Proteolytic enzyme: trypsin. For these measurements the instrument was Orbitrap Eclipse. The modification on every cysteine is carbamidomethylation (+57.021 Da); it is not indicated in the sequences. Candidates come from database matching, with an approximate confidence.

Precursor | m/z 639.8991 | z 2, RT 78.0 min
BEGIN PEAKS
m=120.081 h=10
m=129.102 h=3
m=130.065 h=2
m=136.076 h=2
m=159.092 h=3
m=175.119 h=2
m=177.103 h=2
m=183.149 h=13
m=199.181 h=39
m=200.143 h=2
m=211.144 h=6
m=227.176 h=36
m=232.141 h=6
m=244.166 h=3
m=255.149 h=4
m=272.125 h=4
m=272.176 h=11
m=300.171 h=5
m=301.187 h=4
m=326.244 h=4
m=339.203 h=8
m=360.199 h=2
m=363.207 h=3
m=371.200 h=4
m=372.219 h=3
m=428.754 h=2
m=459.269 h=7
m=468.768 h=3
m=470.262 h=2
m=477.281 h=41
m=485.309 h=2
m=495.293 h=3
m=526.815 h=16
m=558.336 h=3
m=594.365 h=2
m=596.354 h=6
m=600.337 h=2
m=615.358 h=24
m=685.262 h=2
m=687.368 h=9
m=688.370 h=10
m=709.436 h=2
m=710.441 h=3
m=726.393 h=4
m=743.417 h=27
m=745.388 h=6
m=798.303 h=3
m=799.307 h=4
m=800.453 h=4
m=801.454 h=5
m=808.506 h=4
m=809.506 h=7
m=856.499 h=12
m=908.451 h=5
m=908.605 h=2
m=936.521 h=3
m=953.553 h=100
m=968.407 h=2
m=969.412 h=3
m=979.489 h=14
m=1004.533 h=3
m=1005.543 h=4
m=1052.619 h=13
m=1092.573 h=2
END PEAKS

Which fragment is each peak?
175.119 = y1; 183.149 = PL-CO internal; 199.181 = a2; 211.144 = PL internal; 227.176 = b2; 232.141 = y2; 326.244 = b3; 339.203 = PLQ internal; 360.199 = y3; 428.754 = y8²⁺; 459.269 = y4; 468.768 = y9-NH3²⁺; 477.281 = y9²⁺; 495.293 = PLQGV internal; 526.815 = y10²⁺; 558.336 = y5; 594.365 = PLQGVV internal; 615.358 = y6; 726.393 = y7-NH3; 743.417 = y7; 856.499 = y8; 936.521 = y9-NH3; 953.553 = y9; 1052.619 = y10

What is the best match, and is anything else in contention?
LIVPLQGVVQGR - 99%
Probable co-eluting peptide: DDTSHQNIGFLSDIAGPK, 3+, precursor 638.98. Ions: 244.166 = y2; 301.187 = y3; 485.309 = y5; 600.337 = y6; 687.368 = y7; 798.303 = b7; 800.453 = y8; 968.407 = b9